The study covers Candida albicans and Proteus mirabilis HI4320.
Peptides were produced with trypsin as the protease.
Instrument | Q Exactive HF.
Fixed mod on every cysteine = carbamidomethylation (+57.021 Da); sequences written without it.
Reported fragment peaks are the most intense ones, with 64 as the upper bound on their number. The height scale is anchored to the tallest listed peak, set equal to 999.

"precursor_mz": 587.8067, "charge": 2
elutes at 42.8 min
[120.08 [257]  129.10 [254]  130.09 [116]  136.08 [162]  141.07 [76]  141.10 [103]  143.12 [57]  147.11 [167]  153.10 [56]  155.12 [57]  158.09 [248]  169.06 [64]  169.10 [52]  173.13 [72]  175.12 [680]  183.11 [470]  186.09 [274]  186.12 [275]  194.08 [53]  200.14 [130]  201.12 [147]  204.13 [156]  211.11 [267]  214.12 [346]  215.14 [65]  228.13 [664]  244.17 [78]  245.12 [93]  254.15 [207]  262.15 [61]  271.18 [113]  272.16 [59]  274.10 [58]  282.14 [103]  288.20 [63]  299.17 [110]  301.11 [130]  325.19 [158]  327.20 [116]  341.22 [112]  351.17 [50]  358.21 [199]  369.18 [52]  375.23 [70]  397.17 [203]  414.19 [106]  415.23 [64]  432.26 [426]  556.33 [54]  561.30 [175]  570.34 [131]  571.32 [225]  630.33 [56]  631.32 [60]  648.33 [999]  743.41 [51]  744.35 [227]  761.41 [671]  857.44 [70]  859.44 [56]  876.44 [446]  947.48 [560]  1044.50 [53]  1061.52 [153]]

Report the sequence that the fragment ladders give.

For precursor m/z 587.8067 and charge 2+: neutral mass 1173.599 Da.

y series, read from the C-terminus, beginning at water plus a proton (19.018):
y1 175.12: +156.10 = R
y2 288.20: +113.08 = L/I
y3 375.23: +87.03 = S
y4 432.26: +57.03 = G
y5 561.30: +129.04 = E
y6 648.33: +87.03 = S
y7 761.41: +113.08 = L/I
y8 876.44: +115.03 = D
y9 947.48: +71.04 = A
y10 1061.52: +114.04 = N
Between the last y ion and the whole peptide (MH+): 113.09 = L/I

b series, read from the N-terminus, beginning at a proton (1.007):
b2 228.13: +227.12 = possibly A + R, or L/I + N, or Q + V (order not shown)
b3 299.17: +71.04 = A

The matching peptide is LNADISEGSLR; 1173.599 Da is its calculated mass. The ladders do not distinguish L from I.

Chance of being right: 99%
Fragment ions:
y6	648.33
y1	175.12
y7	761.41
b2	228.13
y9	947.48
int(IS-H2O)	183.11
y8	876.44
y4	432.26
int(NA)	186.09
b2-NH3	211.11
y1-NH3	158.09
b4-NH3	397.17
y3-NH3	358.21
y5	561.30
y10	1061.52
int(IS)	201.12
int(NAD)	301.11
a2	200.14
a3	271.18
b3	299.17
b3-NH3	282.14
int(IS-CO)	173.13
y3	375.23
y4-NH3	415.23
y2	288.20
int(SEG)	274.10
y6-H2O	630.33
y10-NH3	1044.50
y7-H2O	743.41